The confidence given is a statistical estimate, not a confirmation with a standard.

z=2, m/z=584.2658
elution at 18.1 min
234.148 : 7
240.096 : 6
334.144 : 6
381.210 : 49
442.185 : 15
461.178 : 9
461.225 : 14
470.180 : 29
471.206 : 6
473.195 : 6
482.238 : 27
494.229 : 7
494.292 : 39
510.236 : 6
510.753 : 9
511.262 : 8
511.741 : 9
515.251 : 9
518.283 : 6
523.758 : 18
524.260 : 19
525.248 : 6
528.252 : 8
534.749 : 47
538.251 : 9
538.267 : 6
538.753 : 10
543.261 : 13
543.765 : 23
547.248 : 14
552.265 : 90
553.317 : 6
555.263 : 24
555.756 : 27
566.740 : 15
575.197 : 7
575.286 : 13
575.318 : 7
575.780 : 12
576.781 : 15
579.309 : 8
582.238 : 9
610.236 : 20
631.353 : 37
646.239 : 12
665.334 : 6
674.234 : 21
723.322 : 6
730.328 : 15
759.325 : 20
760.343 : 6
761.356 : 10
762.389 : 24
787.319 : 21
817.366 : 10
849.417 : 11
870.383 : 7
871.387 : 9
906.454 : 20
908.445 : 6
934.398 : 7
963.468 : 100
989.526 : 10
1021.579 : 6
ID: GM[Oxidation]GGSMHIFSK, confident, 99%
Mods: oxidation on M2
Calculated monoisotopic mass: 1166.5213 Da
Bond coverage: 9 of 10
Neutral mass: 1166.517 Da
Residues the ladder does not order: S10-K11
Fragment assignments: 234.148 y2; 381.210 y3; 494.292 y4; 631.353 y5; 762.389 y6; 849.417 y7; 906.454 y8; 963.468 y9; 482.238 y9(2+); 555.756 y10(2+); 674.234 b7; 787.319 b8; 934.398 b9; 523.758 y10-CH4SO(2+); 547.248 y10-NH3(2+); 610.236 b7-CH4SO; 723.322 b8-CH4SO; 870.383 b9-CH4SO; 646.239 a7; 759.325 a8; 552.265 parent-CH4SO(2+); 524.260 y10-CH4SO(2+) M+1

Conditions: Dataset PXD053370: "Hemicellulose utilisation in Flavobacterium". Sample species: Flavobacterium sp. F52. Recorded for this sample: strain: DSM2064 (UW101); material: whole cells; medium: minimal A medium with glucose. The digest was prepared with trypsin. Data acquired on Orbitrap Fusion.